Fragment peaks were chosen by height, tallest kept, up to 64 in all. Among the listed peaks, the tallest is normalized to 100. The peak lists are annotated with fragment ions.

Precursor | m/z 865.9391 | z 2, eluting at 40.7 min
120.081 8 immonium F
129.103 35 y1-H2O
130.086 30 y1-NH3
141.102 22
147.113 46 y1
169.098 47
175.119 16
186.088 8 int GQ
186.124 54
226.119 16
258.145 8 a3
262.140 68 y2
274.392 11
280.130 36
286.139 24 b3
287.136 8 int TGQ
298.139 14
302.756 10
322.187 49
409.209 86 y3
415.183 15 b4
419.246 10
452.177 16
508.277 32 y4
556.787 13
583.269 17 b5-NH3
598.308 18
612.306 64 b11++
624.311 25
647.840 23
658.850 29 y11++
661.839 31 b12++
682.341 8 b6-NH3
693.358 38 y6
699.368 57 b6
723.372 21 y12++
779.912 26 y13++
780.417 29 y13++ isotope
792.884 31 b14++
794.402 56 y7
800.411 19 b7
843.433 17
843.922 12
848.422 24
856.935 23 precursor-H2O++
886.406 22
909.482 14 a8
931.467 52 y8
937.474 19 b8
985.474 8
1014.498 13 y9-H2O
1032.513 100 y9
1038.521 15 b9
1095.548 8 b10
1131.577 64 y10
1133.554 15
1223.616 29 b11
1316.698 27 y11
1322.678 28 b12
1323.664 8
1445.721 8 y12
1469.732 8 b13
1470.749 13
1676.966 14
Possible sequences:
- GDIEK[Carbamidomethyl]VTHTGQVFDK | 0.90
Chemical formula: C75H119N21O26; Theoretical neutral mass: 1729.8635 Da; Precursor error: +0.1 ppm; Explained intensity: 70%; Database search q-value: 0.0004; Protein's organism: Drosophila melanogaster; Measured neutral mass: 1729.864 Da

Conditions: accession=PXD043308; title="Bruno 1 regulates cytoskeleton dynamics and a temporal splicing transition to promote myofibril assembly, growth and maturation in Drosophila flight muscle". The sample was sourced from Drosophila melanogaster. Proteolysis was carried out with trypsin. MS2 spectra: HCD, acquired on Q Exactive HF.